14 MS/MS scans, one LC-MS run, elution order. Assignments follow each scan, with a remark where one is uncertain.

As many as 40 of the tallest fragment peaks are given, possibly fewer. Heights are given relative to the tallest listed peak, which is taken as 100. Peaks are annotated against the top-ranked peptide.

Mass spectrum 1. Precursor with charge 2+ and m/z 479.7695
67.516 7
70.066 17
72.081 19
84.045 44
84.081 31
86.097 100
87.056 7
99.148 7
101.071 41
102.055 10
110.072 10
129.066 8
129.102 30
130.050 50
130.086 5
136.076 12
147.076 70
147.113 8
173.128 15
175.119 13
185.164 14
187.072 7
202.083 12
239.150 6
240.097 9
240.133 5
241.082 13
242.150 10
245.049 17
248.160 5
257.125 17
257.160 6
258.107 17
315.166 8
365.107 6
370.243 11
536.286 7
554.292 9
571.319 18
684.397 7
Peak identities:
m/z 147.08: y1 +Q
m/z 257.16: b2 +KQ
m/z 370.24: b3 +I
m/z 571.32: b5 +SN
m/z 684.40: b6 +L
m/z 129.07: y1-18
m/z 130.05: y1-17
m/z 257.13: y2-18
m/z 258.11: y2-17
m/z 239.15: b2-18
m/z 240.13: b2-17
m/z 554.29: b5-17
m/z 202.08: internal-SN
m/z 242.15: internal-QI
m/z 315.17: internal-ISN
m/z 84.05: imm Q-17
m/z 84.08: imm K-17
m/z 86.10: imm L/I
m/z 87.06: imm N
m/z 101.07: imm Q
Call: KQISNLQQ [high]
PTMs: none
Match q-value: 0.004
Observed mass: 957.524 Da
Termini: one end was not made by the enzyme

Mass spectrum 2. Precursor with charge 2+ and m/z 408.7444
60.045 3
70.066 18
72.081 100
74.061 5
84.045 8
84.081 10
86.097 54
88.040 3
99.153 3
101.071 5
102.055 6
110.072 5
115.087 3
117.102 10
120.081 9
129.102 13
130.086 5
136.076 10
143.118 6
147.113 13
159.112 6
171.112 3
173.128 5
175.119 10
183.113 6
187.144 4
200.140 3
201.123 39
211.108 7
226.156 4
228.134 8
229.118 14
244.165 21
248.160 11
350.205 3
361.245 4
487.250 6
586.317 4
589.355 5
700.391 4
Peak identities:
m/z 147.11: y1 +K
m/z 248.16: y2 +T
m/z 361.25: y3 +I
m/z 589.36: y5 +VE
m/z 228.13: b2 +VQ
m/z 129.10: y1-18
m/z 130.09: y1-17
m/z 700.39: y6-17
m/z 350.21: y6-18(2+)
m/z 211.11: b2-17
m/z 200.14: a2
m/z 201.12: internal-VE-28
m/z 229.12: internal-VE
m/z 72.08: imm V
m/z 74.06: imm T
m/z 84.05: imm E-18
m/z 84.08: imm K-17
m/z 86.10: imm L/I
m/z 101.07: imm Q
m/z 102.06: imm E
Call: VQVEITK [fairly high]
PTMs: none
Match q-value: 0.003
Observed mass: 815.474 Da

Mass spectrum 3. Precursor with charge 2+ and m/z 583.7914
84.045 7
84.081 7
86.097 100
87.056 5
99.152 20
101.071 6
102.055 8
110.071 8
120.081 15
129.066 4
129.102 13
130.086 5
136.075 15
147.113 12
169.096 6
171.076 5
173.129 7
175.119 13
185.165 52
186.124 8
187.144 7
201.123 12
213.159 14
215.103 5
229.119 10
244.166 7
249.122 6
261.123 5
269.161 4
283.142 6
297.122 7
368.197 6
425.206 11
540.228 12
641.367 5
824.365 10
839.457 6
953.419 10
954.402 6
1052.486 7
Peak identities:
m/z 147.11: y1 +K
m/z 425.21: y3 +YD
m/z 540.23: y4 +D
m/z 953.42: y8
m/z 1052.49: y9 +V
m/z 213.16: b2 +IV
m/z 129.10: y1-18
m/z 130.09: y1-17
m/z 185.17: a2
m/z 201.12: internal-VE-28
m/z 215.10: internal-VD
m/z 229.12: internal-VE
m/z 84.05: imm E-18
m/z 84.08: imm K-17
m/z 86.10: imm L/I
m/z 87.06: imm N
m/z 102.06: imm E
m/z 136.08: imm Y
Call: IVEANVDYDK picked at isotope +1 [high]
PTMs: none
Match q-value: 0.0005
Observed mass: 1165.568 Da (M+1 peak)

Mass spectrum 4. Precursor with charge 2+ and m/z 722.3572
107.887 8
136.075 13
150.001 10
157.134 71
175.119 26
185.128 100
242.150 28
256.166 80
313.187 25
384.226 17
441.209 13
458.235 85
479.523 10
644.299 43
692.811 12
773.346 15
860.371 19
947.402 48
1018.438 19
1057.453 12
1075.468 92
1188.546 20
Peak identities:
m/z 175.12: y1 +R
m/z 458.24: y4 +GEP
m/z 860.37: y8
m/z 947.40: y9 +S
m/z 1188.55: y12 +ALG
m/z 185.13: b2 +LA
m/z 256.17: b3 +A
m/z 441.21: y4-17
m/z 157.13: a2
m/z 242.15: internal-ALG
m/z 313.19: internal-AALG
Call: LAAALGSGEESGEPR [medium]; LAALAGSGEESGEPR [very low]
The peaks leave doubt about the order of one residue pair.
Observed mass: 1442.700 Da

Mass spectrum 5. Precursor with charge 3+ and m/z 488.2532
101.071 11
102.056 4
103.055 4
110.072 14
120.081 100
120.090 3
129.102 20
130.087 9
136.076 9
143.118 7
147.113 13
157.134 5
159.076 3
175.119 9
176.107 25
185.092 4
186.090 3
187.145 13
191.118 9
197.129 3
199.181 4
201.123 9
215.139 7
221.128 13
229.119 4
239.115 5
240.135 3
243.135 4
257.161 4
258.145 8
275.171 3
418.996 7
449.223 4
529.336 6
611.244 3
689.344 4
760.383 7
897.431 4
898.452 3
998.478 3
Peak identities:
m/z 147.11: y1 +K
m/z 275.17: y2 +Q
m/z 689.34: y6
m/z 760.38: y7 +A
m/z 897.43: y8 +H
m/z 449.22: y8(2+)
m/z 998.48: y9 +T
m/z 129.10: y1-18
m/z 130.09: y1-17
m/z 257.16: y2-18
m/z 258.15: y2-17
m/z 243.14: y4-18(2+)
m/z 221.13: a2
m/z 187.15: internal-TL-28
m/z 197.13: internal-TL-18
m/z 201.12: internal-DL-28
m/z 215.14: internal-TL
m/z 229.12: internal-DL
m/z 239.12: internal-TH
m/z 101.07: imm Q
m/z 110.07: imm H
m/z 120.08: imm F
Call: FTTLTHAADDLQK picked at isotope +2 [high]
PTMs: none
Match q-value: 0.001
Observed mass: 1461.738 Da (M+2 peak)

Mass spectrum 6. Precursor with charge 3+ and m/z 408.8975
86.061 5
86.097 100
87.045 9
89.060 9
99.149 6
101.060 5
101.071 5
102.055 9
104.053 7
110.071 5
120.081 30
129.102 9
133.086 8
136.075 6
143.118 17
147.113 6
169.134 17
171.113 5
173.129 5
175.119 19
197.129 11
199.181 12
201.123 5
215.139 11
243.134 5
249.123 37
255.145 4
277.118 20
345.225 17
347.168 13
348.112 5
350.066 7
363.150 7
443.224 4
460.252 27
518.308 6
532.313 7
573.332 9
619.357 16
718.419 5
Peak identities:
m/z 147.11: y1 +K
m/z 532.31: y5
m/z 215.14: b2 +LT
m/z 460.25: b8(2+)
m/z 129.10: y1-18
m/z 201.12: y2-17
m/z 197.13: b2-18
m/z 86.10: imm L/I
m/z 136.08: imm Y
Call: LTTGYRINSAK picked at isotope +1 [low]
Observed mass: 1223.671 Da (M+1 peak)

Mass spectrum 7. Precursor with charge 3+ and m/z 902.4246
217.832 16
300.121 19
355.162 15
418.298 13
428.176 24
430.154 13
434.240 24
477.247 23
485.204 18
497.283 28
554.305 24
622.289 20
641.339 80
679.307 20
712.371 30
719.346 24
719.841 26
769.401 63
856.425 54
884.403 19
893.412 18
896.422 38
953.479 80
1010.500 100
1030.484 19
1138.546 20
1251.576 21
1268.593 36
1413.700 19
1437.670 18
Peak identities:
m/z 497.28: y5
m/z 554.31: y6 +G
m/z 641.34: y7 +S
m/z 712.37: y8 +A
m/z 769.40: y9 +G
m/z 856.43: y10 +S
m/z 953.48: y11 +P
m/z 477.25: y11(2+)
m/z 1010.50: y12 +G
m/z 1138.55: y13 +Q
m/z 1437.67: y16 +P(+15.99)GE
m/z 719.35: y16(2+)
m/z 896.42: y20(2+)
m/z 1268.59: b14
m/z 1251.58: b14-17
m/z 300.12: internal-P(+15.99)GE
m/z 355.16: internal-P(+15.99)P(+15.99)GA
m/z 428.18: internal-P(+15.99)GEQ
Call: GFSGLQGPP(+15.99)GP(+15.99)P(+15.99)GAP(+15.99)GEQGPSGASGPAGPR [very low]
Observed mass: 2704.252 Da

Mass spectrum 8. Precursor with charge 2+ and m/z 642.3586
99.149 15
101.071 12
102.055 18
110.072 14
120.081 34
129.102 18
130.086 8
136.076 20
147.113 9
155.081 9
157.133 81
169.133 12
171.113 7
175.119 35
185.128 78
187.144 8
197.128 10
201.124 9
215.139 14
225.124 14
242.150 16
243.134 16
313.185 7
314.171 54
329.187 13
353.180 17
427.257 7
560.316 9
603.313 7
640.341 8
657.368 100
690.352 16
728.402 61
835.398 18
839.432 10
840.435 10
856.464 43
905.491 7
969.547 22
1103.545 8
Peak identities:
m/z 175.12: y1 +R
m/z 560.32: y5
m/z 657.37: y6 +P
m/z 329.19: y6(2+)
m/z 728.40: y7 +A
m/z 856.46: y8 +Q
m/z 969.55: y9 +L
m/z 185.13: b2 +AL
m/z 314.17: b3 +E
m/z 427.26: b4 +L
m/z 640.34: y6-17
m/z 839.43: y8-17
m/z 157.13: a2
m/z 155.08: internal-PG
m/z 201.12: internal-VT
m/z 215.14: internal-LE-28
m/z 225.12: internal-LE-18
m/z 242.15: internal-LQ
m/z 243.13: internal-LE
m/z 313.19: internal-LQA
m/z 101.07: imm Q
m/z 102.06: imm E
m/z 840.44: y8-17 13C
Call: ALELQAPGVTQR picked at isotope +1 [high]
PTMs: none
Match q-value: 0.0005
Observed mass: 1282.703 Da (M+1 peak)

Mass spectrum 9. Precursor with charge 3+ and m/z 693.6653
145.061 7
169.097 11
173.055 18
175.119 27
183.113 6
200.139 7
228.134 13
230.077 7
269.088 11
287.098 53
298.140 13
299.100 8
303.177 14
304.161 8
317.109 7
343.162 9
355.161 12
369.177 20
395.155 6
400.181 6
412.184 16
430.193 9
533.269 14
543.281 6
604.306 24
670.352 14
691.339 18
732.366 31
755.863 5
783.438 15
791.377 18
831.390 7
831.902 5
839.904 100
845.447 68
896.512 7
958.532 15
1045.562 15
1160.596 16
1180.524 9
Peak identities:
m/z 175.12: y1 +R
m/z 691.34: y11(2+)
m/z 755.86: y12(2+) +E
m/z 791.38: y13(2+) +A
m/z 839.90: y14(2+) +P
m/z 173.06: b2 +DG
m/z 287.10: b3 +N
m/z 400.18: b4 +I
m/z 1180.52: y9-17
m/z 831.39: y14-17(2+)
m/z 269.09: b3-18
m/z 145.06: a2
m/z 169.10: internal-PA
m/z 200.14: internal-NI-28
m/z 228.13: internal-NI
m/z 298.14: internal-PAE
m/z 369.18: internal-PAEA
Call: DGNIPAEAITYQEEESRR picked at isotope +1 [fairly high]
PTMs: none
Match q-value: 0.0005
Observed mass: 2077.974 Da (M+1 peak)

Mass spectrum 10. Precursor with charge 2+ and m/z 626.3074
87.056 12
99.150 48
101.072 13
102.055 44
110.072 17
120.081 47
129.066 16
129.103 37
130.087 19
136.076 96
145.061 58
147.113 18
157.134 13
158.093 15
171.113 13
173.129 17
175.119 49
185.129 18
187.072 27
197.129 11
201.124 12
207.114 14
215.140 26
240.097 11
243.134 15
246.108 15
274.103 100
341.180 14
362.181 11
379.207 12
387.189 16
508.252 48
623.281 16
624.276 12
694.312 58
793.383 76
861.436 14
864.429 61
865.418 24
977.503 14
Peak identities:
m/z 175.12: y1 +R
m/z 379.21: y3 +FG
m/z 793.38: y7
m/z 864.43: y8 +A
m/z 977.50: y9 +L
m/z 145.06: b2 +SG
m/z 274.10: b3 +E
m/z 387.19: b4 +L
m/z 158.09: y1-17
m/z 362.18: y3-17
m/z 246.11: a3
m/z 157.13: internal-LA-28
m/z 185.13: internal-LA
m/z 187.07: internal-GE
m/z 215.14: internal-EL-28
m/z 243.13: internal-EL
m/z 102.06: imm E
m/z 120.08: imm F
Call: SGELAIADDFGR picked at isotope +1 [high]
PTMs: none
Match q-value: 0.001
Observed mass: 1250.600 Da (M+1 peak)

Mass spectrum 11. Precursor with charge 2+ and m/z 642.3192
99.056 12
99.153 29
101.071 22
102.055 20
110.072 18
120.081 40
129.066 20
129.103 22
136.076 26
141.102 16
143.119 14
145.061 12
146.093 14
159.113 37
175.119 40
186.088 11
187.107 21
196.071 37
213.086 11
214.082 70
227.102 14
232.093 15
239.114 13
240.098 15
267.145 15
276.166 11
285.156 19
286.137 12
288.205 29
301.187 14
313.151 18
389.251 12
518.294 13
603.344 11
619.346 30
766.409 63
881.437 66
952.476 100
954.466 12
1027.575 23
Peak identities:
m/z 175.12: y1 +R
m/z 276.17: y2 +T
m/z 389.25: y3 +I
m/z 518.29: y4 +E
m/z 619.35: y5 +T
m/z 766.41: y6 +F
m/z 881.44: y7 +D
m/z 952.48: y8 +A
m/z 145.06: b2 +GS
m/z 232.09: b3 +S
m/z 214.08: b3-18
m/z 313.15: b4-18
m/z 159.11: internal-SV-28
m/z 187.11: internal-SV
m/z 286.14: internal-VAD
m/z 102.06: imm E
m/z 120.08: imm F
Call: GSSVADFTEITR picked at isotope +1 [high]
PTMs: none
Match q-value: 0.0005
Observed mass: 1282.624 Da (M+1 peak)

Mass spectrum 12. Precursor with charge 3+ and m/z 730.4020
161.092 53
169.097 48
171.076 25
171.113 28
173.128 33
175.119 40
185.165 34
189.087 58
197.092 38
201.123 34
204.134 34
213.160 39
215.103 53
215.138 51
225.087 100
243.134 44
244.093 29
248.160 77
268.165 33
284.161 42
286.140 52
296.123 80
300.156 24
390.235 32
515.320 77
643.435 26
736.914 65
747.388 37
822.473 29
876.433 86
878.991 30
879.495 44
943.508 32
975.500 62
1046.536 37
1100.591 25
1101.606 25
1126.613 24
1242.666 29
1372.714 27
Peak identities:
m/z 248.16: y2 +TK
m/z 515.32: y5 +PAV
m/z 736.91: y13(2+)
m/z 878.99: y16(2+) +NAV
m/z 943.51: y17(2+) +E
m/z 189.09: b2 +TS
m/z 201.12: y4-17(2+)
m/z 171.08: b2-18
m/z 284.16: b3-18
m/z 161.09: a2
m/z 268.17: internal-AVP
m/z 879.50: y16(2+) 13C
Call: TSIENAVPRPVTPFYPAVTK picked at isotope +2 [fairly high]
PTMs: none
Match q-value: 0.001
Observed mass: 2188.184 Da (M+2 peak)

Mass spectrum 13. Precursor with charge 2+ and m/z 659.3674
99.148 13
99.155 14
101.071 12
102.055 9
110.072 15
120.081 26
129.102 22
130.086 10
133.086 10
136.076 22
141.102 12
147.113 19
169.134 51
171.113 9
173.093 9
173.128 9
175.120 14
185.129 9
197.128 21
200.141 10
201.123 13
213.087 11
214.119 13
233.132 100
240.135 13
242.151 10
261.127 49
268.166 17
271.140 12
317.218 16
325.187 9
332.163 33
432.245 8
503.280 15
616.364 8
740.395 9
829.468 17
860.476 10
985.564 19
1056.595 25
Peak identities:
m/z 147.11: y1 +K
m/z 317.22: y3 +AV
m/z 432.25: y4 +D
m/z 503.28: y5 +A
m/z 616.36: y6 +L
m/z 829.47: y8 +NV
m/z 985.56: y10 +GV
m/z 1056.60: y11 +A
m/z 261.13: b2 +M(+15.99)L
m/z 332.16: b3 +A
m/z 129.10: y1-18
m/z 130.09: y1-17
m/z 197.13: b2-64
m/z 268.17: b3-64
m/z 325.19: b4-64
m/z 233.13: a2
m/z 171.11: internal-AV
m/z 185.13: internal-LA
m/z 214.12: internal-VN
m/z 242.15: internal-LAG
m/z 271.14: internal-GVN
Call: M(+15.99)LAGVNVLADAVK picked at isotope +1 [high]
PTMs: oxidation on M1
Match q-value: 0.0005
Observed mass: 1316.720 Da (M+1 peak)

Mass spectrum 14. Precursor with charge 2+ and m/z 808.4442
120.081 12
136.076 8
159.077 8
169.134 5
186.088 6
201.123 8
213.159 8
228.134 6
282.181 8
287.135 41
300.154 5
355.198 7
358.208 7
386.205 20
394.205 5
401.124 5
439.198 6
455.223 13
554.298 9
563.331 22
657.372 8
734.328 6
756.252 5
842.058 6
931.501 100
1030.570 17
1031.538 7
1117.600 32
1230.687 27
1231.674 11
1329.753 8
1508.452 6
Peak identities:
m/z 563.33: y5
m/z 931.50: y9
m/z 1030.57: y10 +V
m/z 1117.60: y11 +S
m/z 1230.69: y12 +L
m/z 1329.75: y13 +V
m/z 159.08: b2 +TG
m/z 287.14: b3 +Q
m/z 386.21: b4 +V
m/z 358.21: a4
m/z 186.09: internal-GQ
m/z 201.12: internal-LS
m/z 213.16: internal-VL
m/z 228.13: internal-QV
m/z 120.08: imm F
Call: TGQVLSVPVGDAFLGR [fairly high]
PTMs: none
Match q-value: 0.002
Observed mass: 1614.874 Da

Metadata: Middle Palaeolithic bone tools from an archaeological site in northern France were studied with a combined zooarchaeological, taphonomic, palaeoproteomic, use-wear and experimental approach. Palaeoproteomics was used to identify the animal taxa (bovids, rhinoceroses, cervids) chosen as raw material for the tools. Each run is one archaeological bone specimen. The digesting enzyme was trypsin. Fragmentation was done with HCD.